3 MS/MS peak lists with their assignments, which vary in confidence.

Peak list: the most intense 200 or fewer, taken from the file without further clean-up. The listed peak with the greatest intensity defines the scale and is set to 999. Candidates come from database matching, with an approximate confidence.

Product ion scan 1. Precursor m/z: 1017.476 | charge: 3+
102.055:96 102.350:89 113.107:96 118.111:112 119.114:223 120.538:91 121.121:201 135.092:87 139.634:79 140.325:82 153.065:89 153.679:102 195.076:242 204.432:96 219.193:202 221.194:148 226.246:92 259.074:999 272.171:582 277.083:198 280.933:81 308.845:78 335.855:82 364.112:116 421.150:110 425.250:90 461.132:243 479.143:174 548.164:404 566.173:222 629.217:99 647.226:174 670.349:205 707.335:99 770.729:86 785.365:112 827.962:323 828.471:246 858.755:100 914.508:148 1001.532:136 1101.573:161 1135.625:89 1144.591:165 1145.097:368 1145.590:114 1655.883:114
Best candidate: (+42.01)-SM(+15.99)SDSVSEASSATPLQVK(+304.21)DESIS(+79.97)PR
Estimated probability: 80%
Next best: (+42.01)-SM(+15.99)SDSVSEASSATPLQVK(+304.21)DES(+79.97)ISPR [10%]
The peaks do not settle the modification site.
From protein: Uncharacterized protein (PTTT1_LOCUS17672, A0A8J9S7D4)
Peak labels, taking the likeliest candidate: b2-H2O at 259.074; y2 at 272.171; b5-H2O at 548.164; y19-H3PO4²⁺ 13C at 1145.097; y12-H3PO4²⁺ at 827.962; y12-H3PO4²⁺ 13C at 828.471; b4-H2O at 461.132; reporter at 119.114; b5 at 566.173; y6-H3PO4 at 670.349; reporter at 121.121; b2 at 277.083; b4 at 479.143; b6-H2O at 647.226; y19-H3PO4²⁺ at 1144.591; b3 at 364.112; y11 at 1655.883; y19-H3PO4²⁺ 13C2 at 1145.590; reporter at 118.111; y7-H3PO4 at 785.365; y3-H2O at 421.150; a1 at 102.055; reporter at 113.107

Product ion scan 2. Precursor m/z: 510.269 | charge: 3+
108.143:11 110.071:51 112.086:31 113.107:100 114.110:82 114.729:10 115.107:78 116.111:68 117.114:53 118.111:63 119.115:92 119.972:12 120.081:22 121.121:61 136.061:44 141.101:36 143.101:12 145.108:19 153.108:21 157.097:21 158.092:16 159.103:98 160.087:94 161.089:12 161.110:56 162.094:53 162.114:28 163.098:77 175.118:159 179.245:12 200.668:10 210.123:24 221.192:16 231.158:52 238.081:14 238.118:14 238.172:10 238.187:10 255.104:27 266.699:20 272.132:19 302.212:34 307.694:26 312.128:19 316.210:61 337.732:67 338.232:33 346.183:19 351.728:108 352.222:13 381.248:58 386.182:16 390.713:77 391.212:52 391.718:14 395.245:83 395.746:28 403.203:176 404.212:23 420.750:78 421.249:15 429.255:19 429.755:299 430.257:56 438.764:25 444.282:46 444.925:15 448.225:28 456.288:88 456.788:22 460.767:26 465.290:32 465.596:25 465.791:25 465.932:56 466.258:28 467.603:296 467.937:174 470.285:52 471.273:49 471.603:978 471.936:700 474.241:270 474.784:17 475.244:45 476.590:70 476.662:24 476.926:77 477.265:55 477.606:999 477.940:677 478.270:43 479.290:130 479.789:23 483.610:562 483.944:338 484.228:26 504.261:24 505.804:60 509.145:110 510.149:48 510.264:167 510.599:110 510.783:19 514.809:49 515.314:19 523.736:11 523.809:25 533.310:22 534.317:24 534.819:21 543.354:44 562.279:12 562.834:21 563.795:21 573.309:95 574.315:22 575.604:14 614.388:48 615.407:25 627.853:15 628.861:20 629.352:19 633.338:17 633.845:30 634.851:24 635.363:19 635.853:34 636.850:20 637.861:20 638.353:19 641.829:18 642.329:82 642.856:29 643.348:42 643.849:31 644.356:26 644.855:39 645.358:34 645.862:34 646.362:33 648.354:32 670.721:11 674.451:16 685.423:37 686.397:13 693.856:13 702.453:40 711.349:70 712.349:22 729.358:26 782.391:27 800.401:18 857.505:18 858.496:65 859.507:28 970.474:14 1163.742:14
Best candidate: (+304.21)-RVAASS(+79.97)VAGGNR
Estimated probability: 98%
Formula: C52[13C]7H106N22[15N]O22P | Backbone bonds with an ion: 9 of 11 | From protein: PAS domain-containing protein (PHATRDRAFT_42586, B7FNU4)
Peak labels: p-H3PO4³⁺ at 477.606; p-H3PO4³⁺ 13C at 477.940; b6-H3PO4²⁺ at 429.755; y5 at 474.241; y4 at 403.203; p³⁺ at 510.264; y1 at 175.118; b7-H3PO4²⁺ at 479.290; p³⁺ 13C at 510.599; b4²⁺ at 351.728; reporter at 113.107; y6 at 573.309; reporter at 119.115; b5²⁺ at 395.245; y7-H3PO4 at 642.329; reporter at 114.110; reporter at 115.107; reporter at 116.111; b6-H3PO4 at 858.496; reporter at 118.111; reporter at 121.121; b3²⁺ at 316.210; b6-H3PO4²⁺ 13C at 430.257; reporter at 117.114; b1²⁺ at 231.158; b8-H3PO4²⁺ at 514.809; b3-NH3 at 614.388; y5 13C at 475.244; b2-NH3 at 543.354; p-H3PO4³⁺ 13C2 at 478.270; b4 at 702.453; b4-NH3 at 685.423; immonium R-NH3 at 112.086; b5²⁺ 13C at 395.746; b6-H3PO4 13C at 859.507; y8-H3PO4 at 729.358; b3-NH3²⁺ at 307.694; p-H2O³⁺ at 504.261; b7-H3PO4²⁺ 13C at 479.789; y6 13C at 574.315; b8²⁺ at 563.795; b11-H3PO4²⁺ at 628.861; y3 at 346.183; y2-NH3 at 272.132; b8-H3PO4²⁺ 13C at 515.314; y9-H3PO4 at 800.401; y1-NH3 at 158.092; y4-NH3 at 386.182

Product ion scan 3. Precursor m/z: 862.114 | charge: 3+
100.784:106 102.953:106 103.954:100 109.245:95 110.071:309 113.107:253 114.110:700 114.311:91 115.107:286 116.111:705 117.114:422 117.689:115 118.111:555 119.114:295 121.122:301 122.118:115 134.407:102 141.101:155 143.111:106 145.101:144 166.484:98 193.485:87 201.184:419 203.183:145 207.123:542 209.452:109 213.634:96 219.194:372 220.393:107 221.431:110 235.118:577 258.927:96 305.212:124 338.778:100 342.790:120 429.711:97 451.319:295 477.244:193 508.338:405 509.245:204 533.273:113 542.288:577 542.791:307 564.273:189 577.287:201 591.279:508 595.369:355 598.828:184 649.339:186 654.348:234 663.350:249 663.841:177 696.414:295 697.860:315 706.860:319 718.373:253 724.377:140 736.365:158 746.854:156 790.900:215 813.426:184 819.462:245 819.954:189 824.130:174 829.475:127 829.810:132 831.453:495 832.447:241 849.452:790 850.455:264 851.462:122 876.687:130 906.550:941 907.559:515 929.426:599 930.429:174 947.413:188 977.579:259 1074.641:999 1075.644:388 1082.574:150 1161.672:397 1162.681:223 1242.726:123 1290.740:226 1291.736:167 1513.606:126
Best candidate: (+304.21)-S(+79.97)SSTSIPHLESPAPLTSGK(+304.21)
Estimated probability: 40%
Next best: (+304.21)-SS(+79.97)STSIPHLESPAPLTSGK(+304.21) [20%]; (+304.21)-SSS(+79.97)TSIPHLESPAPLTSGK(+304.21) [20%]; (+304.21)-SSST(+79.97)SIPHLESPAPLTSGK(+304.21) [10%]
The peaks do not settle the modification site.
From protein: Uncharacterized protein (PHATRDRAFT_34116, B7FUS5)
Peak labels, taking the likeliest candidate: y8 at 1074.641; y6 at 906.550; b6-H3PO4 at 849.452; reporter at 116.111; reporter at 114.110; b6-H2O at 929.426; b8-H3PO4²⁺ at 542.288; int PH at 235.118; reporter at 118.111; int PH-CO at 207.123; y6 13C at 907.559; b8²⁺ at 591.279; reporter at 117.114; y2 at 508.338; y9 at 1161.672; y8 13C at 1075.644; y3 at 595.369; b11-H3PO4²⁺ at 706.860; immonium H at 110.071; b8-H3PO4²⁺ 13C at 542.791; reporter at 121.122; reporter at 119.114; y4 at 696.414; y1 at 451.319; reporter at 115.107; b6-H3PO4 13C at 850.455; y7 at 977.579; reporter at 113.107; b10-H3PO4²⁺ at 663.350; y13²⁺ at 819.462; y10 at 1290.740; y9 13C at 1162.681; b13-H3PO4²⁺ at 790.900; int PHLE at 477.244; int PHLES at 564.273; b4-H3PO4 at 649.339; b9-H3PO4²⁺ at 598.828; b6-H2O 13C at 930.429; y10 13C at 1291.736; b5-H3PO4 at 736.365; b11-H2O²⁺ at 746.854; p-H3PO4³⁺ 13C at 829.810; p-H3PO4³⁺ at 829.475; whole tag at 305.212; b6-H3PO4 13C2 at 851.462

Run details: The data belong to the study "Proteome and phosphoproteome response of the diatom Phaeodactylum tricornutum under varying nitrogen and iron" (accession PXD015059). Sample: Phaeodactylum tricornutum. Digestion of the proteins employed trypsin. These spectra were measured on LTQ Orbitrap Velos.